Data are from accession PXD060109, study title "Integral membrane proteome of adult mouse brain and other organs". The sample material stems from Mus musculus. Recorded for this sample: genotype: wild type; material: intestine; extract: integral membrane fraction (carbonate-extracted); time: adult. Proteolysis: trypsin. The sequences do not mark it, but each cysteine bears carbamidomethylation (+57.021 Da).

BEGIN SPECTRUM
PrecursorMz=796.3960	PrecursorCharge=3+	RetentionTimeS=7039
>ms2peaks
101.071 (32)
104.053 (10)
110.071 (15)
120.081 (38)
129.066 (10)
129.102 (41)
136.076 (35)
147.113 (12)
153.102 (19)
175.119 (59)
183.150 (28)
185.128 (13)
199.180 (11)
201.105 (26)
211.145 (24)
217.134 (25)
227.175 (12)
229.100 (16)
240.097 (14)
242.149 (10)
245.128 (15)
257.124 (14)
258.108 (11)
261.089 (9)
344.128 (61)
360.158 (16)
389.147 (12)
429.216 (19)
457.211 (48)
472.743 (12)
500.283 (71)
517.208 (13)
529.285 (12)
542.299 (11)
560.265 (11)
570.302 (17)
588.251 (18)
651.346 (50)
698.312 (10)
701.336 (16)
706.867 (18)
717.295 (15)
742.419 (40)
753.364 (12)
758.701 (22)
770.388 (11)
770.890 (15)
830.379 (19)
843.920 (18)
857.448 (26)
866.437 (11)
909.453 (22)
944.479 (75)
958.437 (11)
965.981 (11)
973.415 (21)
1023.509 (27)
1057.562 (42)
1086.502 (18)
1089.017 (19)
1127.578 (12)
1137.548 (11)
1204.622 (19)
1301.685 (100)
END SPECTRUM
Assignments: y_1 +R 175.119, y_4 +PLD 500.283, y_6 +NK 742.419, y_7 +D 857.448, y_8 +S 944.479, y_8++ 472.743, y_9 +L 1057.562, y_9++ 529.285, y_10 +F 1204.622, y_11 +P 1301.685, y_11++ 651.346, y_14++ +EQQ 843.920, y_15++ +M 909.453, y_16++ +I 965.981, y_17++ +D 1023.509, y_18++ +M 1089.017, y_19++ +P 1137.548, y_19+++ 758.701, b_2 +IP 211.145, b_4 +MD 457.211, b_5 +I 570.302, b_6 +M 701.336, b_7 +E 830.379, b_8 +Q 958.437, b_9 +Q 1086.502, y_12-NH3++ 706.867, y_13-NH3++ 770.890, a_2 183.150, a_4 429.216, a_5 542.299, internal-PM-CO 201.105, internal-PF-CO 217.134, internal-PM 229.100, internal-EQ-H2O 240.097, internal-PF 245.128, internal-QQ 257.124, internal-EQ 258.108, internal-ME 261.089, internal-PMD 344.128, internal-MDI 360.158, internal-MEQ 389.147, internal-MEQQ 517.208, internal-PMDIM 588.251, internal-PMDIME 717.295, imm Q 101.071, imm M 104.053, imm F 120.081
Potential peptides:
1) IPMDIMEQQPFLSDNKPLDR 0.99
Chemical formula: C104H167N27O33S2 | Precursor mass error: +0.0 ppm | Intensity explained: 82% | Protein match: Electrogenic sodium bicarbonate cotransporter 1 (Slc4a4, O88343) | Location: 1047-1066 | Taxon: Mus musculus